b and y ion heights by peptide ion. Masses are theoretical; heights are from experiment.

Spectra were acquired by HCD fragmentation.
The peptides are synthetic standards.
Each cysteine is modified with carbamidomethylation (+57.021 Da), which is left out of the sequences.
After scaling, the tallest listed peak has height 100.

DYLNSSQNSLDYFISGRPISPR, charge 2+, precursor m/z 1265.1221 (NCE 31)
175.119 : 6 [y1], 272.172 : 8 [y2], 279.098 : 7 [b2], 359.204 : 3 [y3], 569.341 : 26 [y5], 593.257 : 6 [b5], 646.859 : 58 [y11 2+], 804.431 : 4 [y14 2+],
808.347 : 4 [b7], 869.495 : 4 [y8], 968.997 : 6 [y17 2+], 1009.422 : 4 [b9], 1012.513 : 3 [y18 2+], 1207.609 : 100 [y21 2+], 1237.533 : 13 [b11], 1292.711 : 52 [y11],
1407.738 : 4 [y12]

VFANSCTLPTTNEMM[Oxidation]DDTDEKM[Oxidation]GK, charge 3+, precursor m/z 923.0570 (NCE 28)
204.134 : 5 [y2], 247.144 : 47 [b2], 318.181 : 14 [b3], 351.170 : 8 [y3], 432.224 : 4 [b4], 479.265 : 6 [y4], 519.256 : 6 [b5], 608.307 : 9 [y5],
666.759 : 4 [y11 2+], 723.334 : 3 [y6], 824.382 : 6 [y7], 838.826 : 6 [y14 2+], 893.419 : 4 [b8], 937.876 : 100 [y16 2+], 994.418 : 17 [y17 2+], 1044.942 : 14 [y18 2+],
1054.436 : 6 [y9], 1124.958 : 9 [y19 2+], 1168.474 : 12 [y20 2+], 1201.471 : 4 [y10], 1225.495 : 14 [y21 2+], 1261.014 : 15 [y22 2+], 1332.512 : 6 [y11], 1461.554 : 3 [y12],
1874.745 : 4 [y16]

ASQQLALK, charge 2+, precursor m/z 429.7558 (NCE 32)
147.113 : 100 [y1], 159.076 : 71 [b2], 260.197 : 72 [y2], 287.135 : 5 [b3], 331.234 : 96 [y3], 350.721 : 11 [y6 2+], 394.237 : 12 [y7 2+], 415.194 : 9 [b4],
444.318 : 74 [y4], 528.278 : 14 [b5], 572.377 : 98 [y5], 599.315 : 3 [b6], 700.435 : 70 [y6], 787.467 : 49 [y7]

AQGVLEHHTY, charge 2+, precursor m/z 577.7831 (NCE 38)
182.081 : 13 [y1], 200.103 : 100 [b2], 257.124 : 84 [b3], 283.129 : 22 [y2], 343.648 : 1 [y5 2+], 356.193 : 6 [b4], 400.190 : 7 [y6 2+], 420.188 : 75 [y3],
449.725 : 1 [y7 2+], 478.235 : 4 [y8 2+], 542.265 : 1 [y9 2+], 557.247 : 37 [y4], 598.320 : 1 [b6], 686.289 : 18 [y5], 735.378 : 4 [b7], 799.373 : 28 [y6],
872.437 : 3 [b8], 898.442 : 6 [y7], 955.463 : 37 [y8]

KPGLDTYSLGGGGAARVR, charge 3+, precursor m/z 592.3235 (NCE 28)
175.119 : 8 [y1], 226.155 : 14 [b2], 251.166 : 1 [y4 2+], 274.187 : 1 [y2], 283.176 : 1 [b3], 286.685 : 1 [y5 2+], 315.196 : 1 [y6 2+], 343.706 : 1 [y7 2+],
372.217 : 2 [y8 2+], 396.261 : 3 [b4], 400.728 : 6 [y9 2+], 430.288 : 1 [y3], 431.719 : 1 [b8 2+], 457.270 : 3 [y10 2+], 500.786 : 7 [y11 2+], 511.287 : 5 [b5],
516.772 : 1 [b10 2+], 582.318 : 9 [y12 2+], 602.304 : 1 [b13 2+], 612.335 : 2 [b6], 632.841 : 31 [y13 2+], 686.406 : 1 [y7], 690.355 : 19 [y14 2+], 743.427 : 1 [y8],
746.897 : 8 [y15 2+], 751.392 : 2 [b16 2+], 775.398 : 47 [b7], 775.408 : 47 [y16 2+], 800.449 : 3 [y9], 800.926 : 2 [b17 2+], 823.934 : 100 [y17 2+], 862.430 : 3 [b8],
913.533 : 1 [y10], 975.515 : 1 [b9], 1000.565 : 1 [y11], 1032.536 : 1 [b10], 1089.557 : 1 [b11], 1146.579 : 1 [b12]